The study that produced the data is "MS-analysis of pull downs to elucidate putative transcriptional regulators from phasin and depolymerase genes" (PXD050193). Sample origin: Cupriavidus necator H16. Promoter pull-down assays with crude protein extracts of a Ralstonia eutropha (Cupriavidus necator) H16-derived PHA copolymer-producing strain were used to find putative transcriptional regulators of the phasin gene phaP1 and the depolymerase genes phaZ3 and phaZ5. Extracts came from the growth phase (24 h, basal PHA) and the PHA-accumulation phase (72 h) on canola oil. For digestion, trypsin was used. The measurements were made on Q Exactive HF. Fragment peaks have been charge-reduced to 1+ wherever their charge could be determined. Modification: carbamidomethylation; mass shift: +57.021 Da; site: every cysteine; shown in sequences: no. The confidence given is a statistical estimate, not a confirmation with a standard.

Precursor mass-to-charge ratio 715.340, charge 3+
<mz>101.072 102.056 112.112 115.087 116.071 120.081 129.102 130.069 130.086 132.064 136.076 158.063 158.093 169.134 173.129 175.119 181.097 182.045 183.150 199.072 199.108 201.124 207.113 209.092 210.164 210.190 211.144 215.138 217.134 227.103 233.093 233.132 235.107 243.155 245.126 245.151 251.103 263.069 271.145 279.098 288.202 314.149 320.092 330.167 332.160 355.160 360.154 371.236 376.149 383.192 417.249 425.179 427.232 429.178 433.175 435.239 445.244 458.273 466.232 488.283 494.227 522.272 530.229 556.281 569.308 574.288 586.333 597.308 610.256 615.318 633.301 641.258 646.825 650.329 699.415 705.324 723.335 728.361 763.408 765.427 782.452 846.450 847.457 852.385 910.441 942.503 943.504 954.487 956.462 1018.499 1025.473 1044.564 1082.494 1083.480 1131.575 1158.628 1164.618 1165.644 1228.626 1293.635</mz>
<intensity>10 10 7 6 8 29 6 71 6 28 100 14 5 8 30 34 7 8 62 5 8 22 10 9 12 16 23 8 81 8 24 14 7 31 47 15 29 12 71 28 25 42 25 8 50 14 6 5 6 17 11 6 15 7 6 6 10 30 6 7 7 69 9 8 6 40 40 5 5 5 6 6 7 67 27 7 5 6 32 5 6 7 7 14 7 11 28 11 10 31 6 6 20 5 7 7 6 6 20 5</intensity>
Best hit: YDPFSIEPLGDM[Oxidation]LQSM[Oxidation]LR (near certain, 99%)
Calculated mass: 2142.9966 Da
Intensity explained: 49%
Backbone bonds with an ion: 14 of 17
Protein match: Hsp20/alpha crystallin family protein (ibpA3, Q0KA57)
Position in protein: 7-24
Taxon: Cupriavidus necator
Annotation:
| m/z | ion |
|---|---|
| 136.076 | immonium Y |
| 522.272 | y4 |
| 650.329 | y5 |
| 332.160 | int PFS |
| 314.149 | int PFS-H2O |
| 574.288 | int PFSIE |
| 586.333 | y5-CH4SO |
| 175.119 | y1 |
| 763.408 | y6 |
| 1018.499 | y9-CH4SO |
| 458.273 | y4-CH4SO |
| 251.103 | a2 |
| 120.081 | immonium F |
| 279.098 | b2 |
| 699.415 | y6-CH4SO |
| 320.092 | int GDM[Oxidation] |
| 288.202 | y2 |
| 1082.494 | y9 |
| 383.192 | int PLGD |
| 852.385 | b7 |
| 102.056 | immonium E |
| 445.244 | int PFSI |
| 101.072 | immonium Q |
| 530.229 | int PLGDM[Oxidation] |
| 330.167 | int SIE |
| 646.825 | y11++ |
| 705.324 | b6-H2O |
| 1131.575 | y10-CH4SO |
| 847.457 | y7-CH4SO isotope |
| 910.441 | y7 |
| 846.450 | y7-CH4SO |
| 633.301 | y5-NH3 |
| 433.175 | int LGDM[Oxidation] |
| 360.154 | int DPF |
| 1025.473 | y8 |
| 376.149 | b3 |
| 435.239 | y3 |
| 723.335 | b6 |
| 158.093 | y1-NH3 |
| 610.256 | b5 |